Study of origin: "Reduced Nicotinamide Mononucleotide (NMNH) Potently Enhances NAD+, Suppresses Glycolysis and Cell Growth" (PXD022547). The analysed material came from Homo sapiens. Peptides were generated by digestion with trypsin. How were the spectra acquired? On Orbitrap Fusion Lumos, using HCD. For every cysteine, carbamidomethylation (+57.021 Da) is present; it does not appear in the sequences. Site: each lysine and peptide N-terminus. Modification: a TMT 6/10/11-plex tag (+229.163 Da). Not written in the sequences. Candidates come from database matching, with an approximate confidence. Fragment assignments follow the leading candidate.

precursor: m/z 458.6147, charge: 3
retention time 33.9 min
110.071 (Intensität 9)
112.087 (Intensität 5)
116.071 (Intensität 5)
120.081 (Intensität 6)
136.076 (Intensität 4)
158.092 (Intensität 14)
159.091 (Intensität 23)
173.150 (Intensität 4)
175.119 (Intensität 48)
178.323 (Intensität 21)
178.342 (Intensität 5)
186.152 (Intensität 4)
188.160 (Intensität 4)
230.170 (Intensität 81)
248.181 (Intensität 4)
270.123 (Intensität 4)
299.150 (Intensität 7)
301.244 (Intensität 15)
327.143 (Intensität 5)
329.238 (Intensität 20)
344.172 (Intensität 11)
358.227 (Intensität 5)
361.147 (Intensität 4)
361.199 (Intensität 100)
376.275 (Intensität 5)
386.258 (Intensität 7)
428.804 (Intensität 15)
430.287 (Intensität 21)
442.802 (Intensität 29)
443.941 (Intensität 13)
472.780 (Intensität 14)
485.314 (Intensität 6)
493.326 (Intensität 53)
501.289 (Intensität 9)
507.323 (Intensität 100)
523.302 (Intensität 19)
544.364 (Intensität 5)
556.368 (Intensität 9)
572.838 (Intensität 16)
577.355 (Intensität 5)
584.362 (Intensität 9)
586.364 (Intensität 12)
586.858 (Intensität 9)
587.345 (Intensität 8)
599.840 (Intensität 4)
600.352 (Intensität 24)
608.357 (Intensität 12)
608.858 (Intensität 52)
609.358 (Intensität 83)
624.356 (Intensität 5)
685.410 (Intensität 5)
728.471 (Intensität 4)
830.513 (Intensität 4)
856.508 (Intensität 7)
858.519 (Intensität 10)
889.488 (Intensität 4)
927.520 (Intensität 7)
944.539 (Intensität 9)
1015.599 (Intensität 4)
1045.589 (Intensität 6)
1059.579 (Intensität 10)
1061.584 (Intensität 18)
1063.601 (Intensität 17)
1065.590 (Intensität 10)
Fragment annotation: [(175.119, "y(1)+"), (361.199, "y(2)+"), (944.539, "y(5)+"), (472.780, "y(5)++"), (1045.589, "y(6)+"), (523.302, "y(6)++"), (329.238, "b(1)+"), (430.287, "b(2)+"), (442.802, "b(4)++"), (507.323, "b(5)++"), (158.092, "y(1)-NH3+"), (344.172, "y(2)-NH3+"), (927.520, "y(5)-NH3+"), (301.244, "a(1)+"), (556.368, "TPK internal"), (584.362, "PKE internal"), (685.410, "TPKE internal"), (112.087, "immonium R-NH3"), (159.091, "immonium W"), (230.170, "intact tag")]
Proposed sequence: VTPKEWR (very high)
Modifications: only the fixed ones; Molecular formula: C58[13C]8H106N14[15N]2O15; Mass error: -0.7 ppm; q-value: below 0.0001; Source protein: Cytochrome c oxidase subunit 7B, mitochondrial (COX7B, P24311); Residues: 72-78; Species: Homo sapiens; Neutral mass: 1372.822 Da